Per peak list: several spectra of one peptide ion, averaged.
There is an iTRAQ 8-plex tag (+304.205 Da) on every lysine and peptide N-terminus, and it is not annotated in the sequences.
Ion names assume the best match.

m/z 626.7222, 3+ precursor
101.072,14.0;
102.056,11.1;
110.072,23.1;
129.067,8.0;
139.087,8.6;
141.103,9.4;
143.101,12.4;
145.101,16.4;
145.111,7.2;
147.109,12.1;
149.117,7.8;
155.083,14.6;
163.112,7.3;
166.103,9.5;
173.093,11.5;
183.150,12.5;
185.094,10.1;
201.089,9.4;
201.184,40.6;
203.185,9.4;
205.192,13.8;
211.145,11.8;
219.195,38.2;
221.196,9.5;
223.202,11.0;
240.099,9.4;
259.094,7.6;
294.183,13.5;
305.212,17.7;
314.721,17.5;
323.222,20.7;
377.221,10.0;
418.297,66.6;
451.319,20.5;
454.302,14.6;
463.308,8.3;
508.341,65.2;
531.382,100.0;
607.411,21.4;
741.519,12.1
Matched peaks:
451.319: y1
508.341: y2
607.411: y3
418.297: b1
531.382: b2
741.519: b4
101.072: immonium Q
102.056: immonium E
305.212: intact tag
Candidates, best first:
1. LIPLTTAEQVGK [near certain, 99%]
Mods: only the fixed ones
Molecular formula: C71[13C]14H148N20[15N]2O24
Calculated mass: 1877.1447 Da

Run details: The sample was sourced from Escherichia coli. Fragmentation mode: HCD.